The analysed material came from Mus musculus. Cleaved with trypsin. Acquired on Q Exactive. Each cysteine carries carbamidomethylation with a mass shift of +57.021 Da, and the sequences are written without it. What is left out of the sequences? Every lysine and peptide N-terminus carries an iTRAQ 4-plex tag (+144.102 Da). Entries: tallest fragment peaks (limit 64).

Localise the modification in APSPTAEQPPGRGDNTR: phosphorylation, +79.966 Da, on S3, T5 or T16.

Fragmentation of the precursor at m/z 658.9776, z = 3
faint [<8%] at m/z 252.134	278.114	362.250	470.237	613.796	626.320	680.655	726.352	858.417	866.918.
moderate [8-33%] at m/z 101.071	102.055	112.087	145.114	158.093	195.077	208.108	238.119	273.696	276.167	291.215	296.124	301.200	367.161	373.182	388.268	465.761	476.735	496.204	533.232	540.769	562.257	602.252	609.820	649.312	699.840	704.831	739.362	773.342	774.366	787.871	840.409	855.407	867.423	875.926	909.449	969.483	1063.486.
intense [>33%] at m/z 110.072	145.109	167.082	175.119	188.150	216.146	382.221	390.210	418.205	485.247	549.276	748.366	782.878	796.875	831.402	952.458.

Placement on S3 fits y(13)++ at 699.840 and y(14)++ at 748.366; placement on T5 does not. y(3) at 390.210, y(9)++ at 485.247 and y(14)++ at 748.366 can be explained by S3 but not by T16. The site is S3, and the peptide is written APS[+79.9663]PTAEQPPGRGDNTR.

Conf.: confident
Assigned peaks: 101.071 = imm(Q), 102.055 = imm(E), 112.087 = imm(R-NH3), 145.109 = tag ion, 158.093 = y(1)-NH3, 175.119 = y(1), 188.150 = a(1), 216.146 = b(1), 252.134 = internal PPG, 276.167 = y(2), 373.182 = y(3)-NH3, 382.221 = b(3)-H3PO4, 390.210 = y(3), 476.735 = y(9)-NH3++, 485.247 = y(9)++, 549.276 = y(10)++, 562.257 = y(5), 613.796 = y(11)++, 626.320 = parent-H3PO4+++, 649.312 = y(12)++, 699.840 = y(13)++, 739.362 = y(14)-H2O++, 748.366 = y(14)++, 782.878 = y(15)-H3PO4++, 831.402 = y(16)-H3PO4++, 855.407 = y(8)-NH3, 952.458 = y(9)-NH3, 969.483 = y(9)